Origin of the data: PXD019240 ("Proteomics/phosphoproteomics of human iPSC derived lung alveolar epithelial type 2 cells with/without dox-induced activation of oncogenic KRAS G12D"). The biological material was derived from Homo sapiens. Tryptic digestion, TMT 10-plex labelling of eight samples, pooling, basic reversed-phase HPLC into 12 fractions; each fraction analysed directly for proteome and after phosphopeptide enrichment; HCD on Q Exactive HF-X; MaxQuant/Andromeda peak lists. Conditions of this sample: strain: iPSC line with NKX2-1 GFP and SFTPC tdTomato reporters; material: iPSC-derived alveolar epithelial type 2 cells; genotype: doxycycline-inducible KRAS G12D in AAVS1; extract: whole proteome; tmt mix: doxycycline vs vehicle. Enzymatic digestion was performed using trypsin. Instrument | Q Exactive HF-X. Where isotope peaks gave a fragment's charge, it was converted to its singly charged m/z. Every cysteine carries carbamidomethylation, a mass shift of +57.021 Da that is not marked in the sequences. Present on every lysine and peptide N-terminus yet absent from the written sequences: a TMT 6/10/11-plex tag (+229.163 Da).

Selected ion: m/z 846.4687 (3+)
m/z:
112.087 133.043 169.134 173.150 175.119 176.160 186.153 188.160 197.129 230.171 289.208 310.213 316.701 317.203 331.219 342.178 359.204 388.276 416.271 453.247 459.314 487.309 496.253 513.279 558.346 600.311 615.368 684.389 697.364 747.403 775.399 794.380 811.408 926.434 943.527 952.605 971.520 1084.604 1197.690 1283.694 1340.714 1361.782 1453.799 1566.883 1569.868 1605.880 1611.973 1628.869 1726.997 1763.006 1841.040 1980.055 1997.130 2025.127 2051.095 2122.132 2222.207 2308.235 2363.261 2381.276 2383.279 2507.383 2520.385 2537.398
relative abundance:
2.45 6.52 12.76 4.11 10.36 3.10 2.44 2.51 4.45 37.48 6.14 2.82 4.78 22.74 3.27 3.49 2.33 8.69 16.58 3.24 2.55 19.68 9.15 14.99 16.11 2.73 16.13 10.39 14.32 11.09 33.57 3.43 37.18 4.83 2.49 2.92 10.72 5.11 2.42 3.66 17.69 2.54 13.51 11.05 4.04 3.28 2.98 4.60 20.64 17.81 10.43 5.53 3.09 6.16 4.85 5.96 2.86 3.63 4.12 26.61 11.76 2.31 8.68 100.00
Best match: SVAAGCPVLLGKDNPSPGPSR
Est. probability: 99%
PTMs: only the fixed ones; Molecular formula: C104[13C]8H187N29[15N]2O33S; Calculated monoisotopic mass: 2536.3837 Da; Precursor error: +0.2 ppm; Source protein: Cell death regulator Aven (AVEN, Q9NQS1); Location: 246-266; Order not shown by the fragments: P7-V8, P17-G18, P19-S20
Ion assignments: 2537.398 (parent); 230.171 (intact tag); 811.408 (y8); 775.399 (b6); 317.203 (b1); 1726.997 (b13); 487.309 (b3); 1763.006 (y15); 1340.714 (y11); 416.271 (b2); 615.368 (b5); 558.346 (b4); 513.279 (y5); 697.364 (y7); 1453.799 (y12); 169.134 (int(PV-CO)); 747.403 (a6); 1566.883 (y13); 971.520 (b8); 1841.040 (b14); 684.389 (int(KDNP)); 175.119 (y1); 496.253 (y5-NH3); 388.276 (a2); 133.043 (immonium C(cam)); 2025.127 (b16); 289.208 (a1); 1980.055 (y17); 1084.604 (b9); 2051.095 (y18); 926.434 (y9); 197.129 (int(PV)); 1283.694 (y10); 342.178 (y3-NH3); 794.380 (y8-NH3); 1997.130 (a16); 1611.973 (b12); 310.213 (int(PVL)); 600.311 (y6); 459.314 (a3); 943.527 (a8); 112.087 (immonium R-NH3); 1197.690 (b10); 359.204 (y3)